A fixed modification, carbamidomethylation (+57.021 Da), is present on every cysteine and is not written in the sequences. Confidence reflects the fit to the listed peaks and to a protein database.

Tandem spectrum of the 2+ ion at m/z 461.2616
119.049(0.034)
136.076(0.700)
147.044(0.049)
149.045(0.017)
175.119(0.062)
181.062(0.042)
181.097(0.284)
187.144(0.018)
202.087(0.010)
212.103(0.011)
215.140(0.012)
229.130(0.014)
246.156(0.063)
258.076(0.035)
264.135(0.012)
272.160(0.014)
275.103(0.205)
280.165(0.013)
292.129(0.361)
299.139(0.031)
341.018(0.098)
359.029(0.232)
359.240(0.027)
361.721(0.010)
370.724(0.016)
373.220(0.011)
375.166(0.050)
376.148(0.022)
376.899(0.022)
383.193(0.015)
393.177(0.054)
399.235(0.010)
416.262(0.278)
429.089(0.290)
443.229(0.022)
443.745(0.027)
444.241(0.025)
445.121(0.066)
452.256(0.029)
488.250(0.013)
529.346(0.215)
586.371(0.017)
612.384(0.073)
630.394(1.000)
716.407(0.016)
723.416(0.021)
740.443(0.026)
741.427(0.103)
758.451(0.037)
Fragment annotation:
175.119,y(1)
246.156,y(2)
359.240,y(3)
416.262,y(4)
529.346,y(5)
630.394,y(6)
758.451,y(7)
292.129,b(2)
393.177,b(3)
229.130,y(2)-NH3
399.235,y(4)-NH3
612.384,y(6)-H2O
740.443,y(7)-H2O
741.427,y(7)-NH3
370.724,y(7)-H2O++
275.103,b(2)-NH3
375.166,b(3)-H2O
376.148,b(3)-NH3
488.250,b(4)-H2O
264.135,a(2)
452.256,p-H2O++
187.144,int TL-CO
215.140,int TL
272.160,int TLG
136.076,Y immonium
Proposed peptide: YQTLGLAR
Assignment confidence: confident
Chemical formula: C41H68N12O12
Precursor error: +0.7 ppm
Bond coverage: 7 of 7
Protein: DnaJ homolog subfamily B member 1 (DNAJB1, P25685)
Species: Homo sapiens
Measured neutral mass: 920.509 Da
Order not fixed by the main ion series: none

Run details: Taxon: Homo sapiens. Dissociation method: HCD.